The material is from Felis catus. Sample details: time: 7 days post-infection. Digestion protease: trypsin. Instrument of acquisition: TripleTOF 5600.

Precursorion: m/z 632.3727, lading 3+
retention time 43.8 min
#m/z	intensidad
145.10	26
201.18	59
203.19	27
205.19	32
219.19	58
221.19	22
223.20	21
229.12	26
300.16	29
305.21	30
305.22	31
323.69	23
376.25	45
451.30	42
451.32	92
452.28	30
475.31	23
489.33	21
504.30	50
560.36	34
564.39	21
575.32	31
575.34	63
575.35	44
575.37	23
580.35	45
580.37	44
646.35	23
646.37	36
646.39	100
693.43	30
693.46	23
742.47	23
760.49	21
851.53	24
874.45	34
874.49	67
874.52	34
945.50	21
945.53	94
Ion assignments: internal ALD = 300.16, b1 = 376.25, y1 = 451.32, b2 = 504.30, b3 = 575.34, y2 = 580.37, b4 = 646.39, y3 = 693.46, b6 = 874.49, b7 = 945.53
Sequence: [+304.2054]-AQAALDAVSALEK[+304.2054]
How sure: very strong
Close rivals: none in contention
Cleavages seen: 9 of 12
Protein: Huntingtin interacting protein 1 related (HIP1R, A0ABI7YNX3)
Location: 661-673
Species: Felis catus
Precursor neutral mass: 1894.096 Da